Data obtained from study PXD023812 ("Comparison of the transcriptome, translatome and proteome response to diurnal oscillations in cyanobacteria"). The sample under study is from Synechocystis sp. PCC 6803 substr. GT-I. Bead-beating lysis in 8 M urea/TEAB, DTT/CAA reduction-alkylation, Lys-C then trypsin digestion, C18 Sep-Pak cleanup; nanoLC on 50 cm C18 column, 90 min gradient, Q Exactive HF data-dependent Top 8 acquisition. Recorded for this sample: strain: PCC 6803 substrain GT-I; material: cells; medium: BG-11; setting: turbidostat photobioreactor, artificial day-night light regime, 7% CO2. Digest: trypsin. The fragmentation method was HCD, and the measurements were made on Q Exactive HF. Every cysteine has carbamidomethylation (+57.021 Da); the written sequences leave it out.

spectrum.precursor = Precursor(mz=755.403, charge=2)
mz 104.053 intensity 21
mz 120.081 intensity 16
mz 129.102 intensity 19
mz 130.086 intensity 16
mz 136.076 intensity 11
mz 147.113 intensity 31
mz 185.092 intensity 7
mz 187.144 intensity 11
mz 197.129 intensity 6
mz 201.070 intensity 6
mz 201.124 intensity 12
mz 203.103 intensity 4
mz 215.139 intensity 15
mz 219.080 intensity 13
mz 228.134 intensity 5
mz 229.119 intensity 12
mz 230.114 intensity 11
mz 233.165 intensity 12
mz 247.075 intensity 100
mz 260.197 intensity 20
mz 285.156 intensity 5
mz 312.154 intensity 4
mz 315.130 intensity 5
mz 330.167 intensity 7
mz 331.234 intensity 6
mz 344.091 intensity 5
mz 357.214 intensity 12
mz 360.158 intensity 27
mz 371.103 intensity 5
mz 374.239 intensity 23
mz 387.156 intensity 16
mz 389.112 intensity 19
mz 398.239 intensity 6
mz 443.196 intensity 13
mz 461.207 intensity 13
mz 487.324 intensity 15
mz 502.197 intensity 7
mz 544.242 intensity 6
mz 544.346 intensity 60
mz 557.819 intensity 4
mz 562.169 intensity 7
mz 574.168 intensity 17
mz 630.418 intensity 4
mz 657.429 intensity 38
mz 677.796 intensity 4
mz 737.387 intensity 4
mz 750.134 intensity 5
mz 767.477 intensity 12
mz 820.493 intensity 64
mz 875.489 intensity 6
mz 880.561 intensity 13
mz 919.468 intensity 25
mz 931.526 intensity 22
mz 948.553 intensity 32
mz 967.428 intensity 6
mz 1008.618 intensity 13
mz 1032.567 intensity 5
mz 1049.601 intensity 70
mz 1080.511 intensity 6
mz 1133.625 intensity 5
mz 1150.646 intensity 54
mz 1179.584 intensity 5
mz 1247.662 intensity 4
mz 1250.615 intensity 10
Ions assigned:
mz,ion
104.053,imm. M
129.102,y1-H2O
130.086,y1-NH3
136.076,imm. Y
147.113,y1
185.092,TT-H2O internal
187.144,LT-CO internal
197.129,LT-H2O internal
201.124,DL-CO internal
203.103,TT internal
215.139,LT internal
219.080,a2
228.134,LN internal
229.119,DL internal
230.114,TQ internal
247.075,b2
260.197,y2
285.156,GLN internal
312.154,DLT-H2O internal
330.167,DLT internal
357.214,y3-NH3
360.158,b3
374.239,y3
398.239,LGLN internal
443.196,b4-H2O
461.207,b4
487.324,y4
544.242,b5-H2O
544.346,y5
657.429,y6
820.493,y7
931.526,y8-NH3
948.553,y8
1032.567,y9-NH3
1049.601,y9
1133.625,y10-NH3
1150.646,y10
1250.615,b11
Peptide matches:
1) MDLTTQYLGLNLK (prob. 0.99)
Chemical formula: C67H112N16O21S
Share of listed intensity explained: 78%
Bond coverage: 11 of 12
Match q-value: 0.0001
Source protein: Sll0744 protein (sll0744, Q55989)
Organism: Synechocystis sp.
Neutral mass: 1508.791 Da
Order not fixed by the main ion series: M1-D2